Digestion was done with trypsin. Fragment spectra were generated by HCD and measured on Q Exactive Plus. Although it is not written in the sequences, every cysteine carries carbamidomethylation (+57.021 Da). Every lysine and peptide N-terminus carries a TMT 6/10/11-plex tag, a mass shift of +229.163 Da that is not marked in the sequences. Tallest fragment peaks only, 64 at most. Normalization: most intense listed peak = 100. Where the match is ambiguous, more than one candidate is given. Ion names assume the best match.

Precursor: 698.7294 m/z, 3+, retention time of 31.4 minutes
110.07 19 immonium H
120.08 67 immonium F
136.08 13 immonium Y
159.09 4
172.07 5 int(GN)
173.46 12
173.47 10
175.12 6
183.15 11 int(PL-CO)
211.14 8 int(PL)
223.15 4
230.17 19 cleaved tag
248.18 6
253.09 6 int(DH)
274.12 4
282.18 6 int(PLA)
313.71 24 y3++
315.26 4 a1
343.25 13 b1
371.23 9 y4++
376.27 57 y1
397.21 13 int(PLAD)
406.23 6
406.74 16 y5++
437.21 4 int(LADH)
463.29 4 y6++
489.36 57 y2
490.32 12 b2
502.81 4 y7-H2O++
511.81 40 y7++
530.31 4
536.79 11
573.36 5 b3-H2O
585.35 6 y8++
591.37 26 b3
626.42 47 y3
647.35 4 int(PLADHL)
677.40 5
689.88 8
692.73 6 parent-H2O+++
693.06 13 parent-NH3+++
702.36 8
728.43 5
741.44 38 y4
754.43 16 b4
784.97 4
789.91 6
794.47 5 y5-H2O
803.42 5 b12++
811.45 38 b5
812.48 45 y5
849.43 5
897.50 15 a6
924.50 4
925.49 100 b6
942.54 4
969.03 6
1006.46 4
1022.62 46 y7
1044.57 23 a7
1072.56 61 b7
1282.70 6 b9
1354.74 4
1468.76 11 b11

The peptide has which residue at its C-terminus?
K, that is, lysine.

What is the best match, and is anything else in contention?
LFTYGNFPLADHLK (confident, 99%)